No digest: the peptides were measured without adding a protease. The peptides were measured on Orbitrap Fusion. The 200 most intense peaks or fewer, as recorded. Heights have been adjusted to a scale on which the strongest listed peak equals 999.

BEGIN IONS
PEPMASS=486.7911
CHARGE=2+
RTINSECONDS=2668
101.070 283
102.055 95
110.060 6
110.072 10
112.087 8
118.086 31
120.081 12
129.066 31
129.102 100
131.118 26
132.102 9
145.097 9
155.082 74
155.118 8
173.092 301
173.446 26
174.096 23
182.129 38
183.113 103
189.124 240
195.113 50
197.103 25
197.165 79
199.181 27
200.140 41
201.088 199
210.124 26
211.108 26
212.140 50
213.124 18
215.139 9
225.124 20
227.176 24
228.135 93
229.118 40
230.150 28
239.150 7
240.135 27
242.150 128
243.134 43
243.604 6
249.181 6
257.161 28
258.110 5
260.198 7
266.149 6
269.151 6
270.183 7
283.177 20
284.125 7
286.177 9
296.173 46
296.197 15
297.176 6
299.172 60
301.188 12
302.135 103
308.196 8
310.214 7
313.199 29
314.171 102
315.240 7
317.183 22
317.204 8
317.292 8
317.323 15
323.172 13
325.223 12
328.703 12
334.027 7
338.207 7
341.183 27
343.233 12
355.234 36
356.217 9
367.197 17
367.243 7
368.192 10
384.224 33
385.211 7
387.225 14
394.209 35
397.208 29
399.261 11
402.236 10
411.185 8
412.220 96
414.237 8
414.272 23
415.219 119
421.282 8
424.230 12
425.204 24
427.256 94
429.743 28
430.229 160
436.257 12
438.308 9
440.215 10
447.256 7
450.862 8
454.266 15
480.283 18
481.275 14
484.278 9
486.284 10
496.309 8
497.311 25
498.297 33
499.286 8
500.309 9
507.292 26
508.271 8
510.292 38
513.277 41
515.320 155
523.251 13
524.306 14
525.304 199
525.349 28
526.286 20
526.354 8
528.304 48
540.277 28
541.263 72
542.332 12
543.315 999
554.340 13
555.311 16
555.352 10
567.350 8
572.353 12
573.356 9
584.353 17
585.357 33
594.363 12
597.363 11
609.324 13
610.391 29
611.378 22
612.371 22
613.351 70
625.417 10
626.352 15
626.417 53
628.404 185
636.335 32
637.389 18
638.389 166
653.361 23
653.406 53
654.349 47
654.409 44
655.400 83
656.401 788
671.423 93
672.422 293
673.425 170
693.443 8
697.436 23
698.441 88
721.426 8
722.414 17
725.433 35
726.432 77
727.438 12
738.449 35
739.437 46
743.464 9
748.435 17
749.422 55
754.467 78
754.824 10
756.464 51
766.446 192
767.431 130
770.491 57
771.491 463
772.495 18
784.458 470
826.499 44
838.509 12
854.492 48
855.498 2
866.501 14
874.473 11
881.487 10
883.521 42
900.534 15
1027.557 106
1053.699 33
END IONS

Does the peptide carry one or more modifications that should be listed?
No reportable modification.

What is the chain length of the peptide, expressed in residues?
9 residues in total.

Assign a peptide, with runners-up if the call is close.
KTAELLQVA - 99%

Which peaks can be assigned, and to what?
543.315 b5, 656.401 b6, 784.458 b7, 173.092 int TA, 101.070 Imm-Q, 189.124 y2, 201.088 int AE, 525.304 b5-H2O, 766.446 b7-H2O, 628.404 a6, 638.389 b6-H2O, 430.229 b4, 515.320 a5, 767.431 b7-NH3, 242.150 int LQ, 415.219 int TAEL, 302.135 int TAE, 314.171 int AEL, 412.220 b4-H2O, 102.055 Imm-E, 427.256 int AELL, 228.135 int QV, 155.082 int TA-H2O, 299.172 y3-H2O, 756.464 a7, 212.140 b2-H2O, 243.134 int EL, 883.521 b8, 200.140 int QV-CO, 355.234 int LLQ, 230.150 b2, 199.181 int LL-CO, 227.176 int LL, 174.096 int TA iso1, 317.183 y3, 526.286 b5-NH3, 283.177 b3-H2O, 225.124 int EL-H2O, 213.124 b2-NH3, 866.501 b8-NH3, 301.188 b3, 328.703 b6++, 402.236 a4, 356.217 int ELL, 145.097 int TA-CO, 484.278 int ELLQ, 215.139 int EL-CO, 284.125 int TAE-H2O, 338.207 int ELL-H2O

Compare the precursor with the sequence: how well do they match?
The theoretical m/z is 486.7898, which gives an error of +2.6 ppm.

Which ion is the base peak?
Ion: b5. m/z: 543.315. Corresponds to the first 5 residues (KTAEL), charge 1+.